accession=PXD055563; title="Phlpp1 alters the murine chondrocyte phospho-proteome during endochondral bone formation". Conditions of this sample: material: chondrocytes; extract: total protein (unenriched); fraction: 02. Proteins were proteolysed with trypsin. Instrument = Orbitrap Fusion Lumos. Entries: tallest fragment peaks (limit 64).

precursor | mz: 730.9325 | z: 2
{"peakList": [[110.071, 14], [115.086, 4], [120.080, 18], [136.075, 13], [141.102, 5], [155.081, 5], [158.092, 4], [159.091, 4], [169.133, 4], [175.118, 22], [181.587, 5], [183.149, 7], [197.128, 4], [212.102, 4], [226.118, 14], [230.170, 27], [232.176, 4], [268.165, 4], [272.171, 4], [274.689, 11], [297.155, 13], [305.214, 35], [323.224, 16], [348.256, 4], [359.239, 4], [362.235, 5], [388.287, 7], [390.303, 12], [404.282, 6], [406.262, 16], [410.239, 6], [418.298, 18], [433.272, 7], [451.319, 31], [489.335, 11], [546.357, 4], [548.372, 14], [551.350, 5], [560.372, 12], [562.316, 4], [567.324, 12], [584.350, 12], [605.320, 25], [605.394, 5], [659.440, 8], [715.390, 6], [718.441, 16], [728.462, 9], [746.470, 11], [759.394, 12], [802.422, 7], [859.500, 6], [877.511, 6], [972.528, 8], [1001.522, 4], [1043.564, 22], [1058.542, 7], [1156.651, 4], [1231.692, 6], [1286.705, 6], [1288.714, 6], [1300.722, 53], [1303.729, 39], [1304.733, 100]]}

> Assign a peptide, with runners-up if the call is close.
(+304.21)-IAAVSMPQALR [near certain, 99%]

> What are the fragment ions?
158.092  y1-NH3
175.118  y1
297.155  int. PQA
305.214  intact tag
359.239  y3
390.303  a1
410.239  int. PQAL
418.298  b1
489.335  b2
560.372  b3
567.324  y5-NH3
584.350  y5
659.440  b4
715.390  y6
728.462  b5-H2O
746.470  b5
802.422  y7
859.500  b6-H2O
877.511  b6
972.528  y9
1043.564  y10

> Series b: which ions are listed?
b1, b2, b3, b4, b5 and b6.

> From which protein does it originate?
Integrin, alpha 10 (Itga10, E9Q6R1), residues 599 to 609.

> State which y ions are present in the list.
y1, y3, y5, y6, y7, y9 and y10.